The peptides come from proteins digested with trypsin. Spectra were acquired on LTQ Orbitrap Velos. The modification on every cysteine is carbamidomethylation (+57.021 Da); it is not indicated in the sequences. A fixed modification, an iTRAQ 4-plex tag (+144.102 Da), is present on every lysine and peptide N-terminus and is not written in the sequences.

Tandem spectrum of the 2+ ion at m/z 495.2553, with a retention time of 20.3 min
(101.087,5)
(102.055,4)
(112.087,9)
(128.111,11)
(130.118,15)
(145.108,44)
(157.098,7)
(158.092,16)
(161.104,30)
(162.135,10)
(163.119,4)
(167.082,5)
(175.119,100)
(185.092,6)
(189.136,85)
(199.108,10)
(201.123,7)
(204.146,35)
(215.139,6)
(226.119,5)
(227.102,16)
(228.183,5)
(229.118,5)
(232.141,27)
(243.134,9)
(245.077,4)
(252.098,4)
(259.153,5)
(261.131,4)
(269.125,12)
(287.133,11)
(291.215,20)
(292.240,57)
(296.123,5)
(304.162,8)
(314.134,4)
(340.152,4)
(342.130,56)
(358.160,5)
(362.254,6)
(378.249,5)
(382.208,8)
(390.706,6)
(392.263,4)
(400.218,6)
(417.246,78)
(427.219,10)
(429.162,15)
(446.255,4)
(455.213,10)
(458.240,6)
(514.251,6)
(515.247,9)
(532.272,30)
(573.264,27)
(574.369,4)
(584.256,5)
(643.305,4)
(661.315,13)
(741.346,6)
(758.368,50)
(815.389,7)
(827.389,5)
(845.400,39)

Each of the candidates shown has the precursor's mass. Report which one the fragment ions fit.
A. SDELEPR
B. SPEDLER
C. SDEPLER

SPEDLER, option B.

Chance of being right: 99%
Fragment assignments: imm. E = 102.055 | imm. R-NH3 = 112.087 | tag ion = 145.108 | y1-NH3 = 158.092 | y1 = 175.119 | int. PE-CO = 199.108 | int. DL-CO = 201.123 | a1 = 204.146 | int. LE-CO = 215.139 | int. PE = 227.102 | int. DL = 229.118 | b1 = 232.141 | int. LE = 243.134 | int. ED = 245.077 | y2-NH3 = 287.133 | y2 = 304.162 | int. EDL-H2O = 340.152 | int. PED = 342.130 | int. EDL = 358.160 | y3-NH3 = 400.218 | y3 = 417.246 | int. PEDL = 455.213 | b3 = 458.240 | y4-NH3 = 515.247 | y4 = 532.272 | b4 = 573.264 | int. PEDLE = 584.256 | y5-H2O = 643.305 | y5 = 661.315 | y6-NH3 = 741.346 | y6 = 758.368 | b6 = 815.389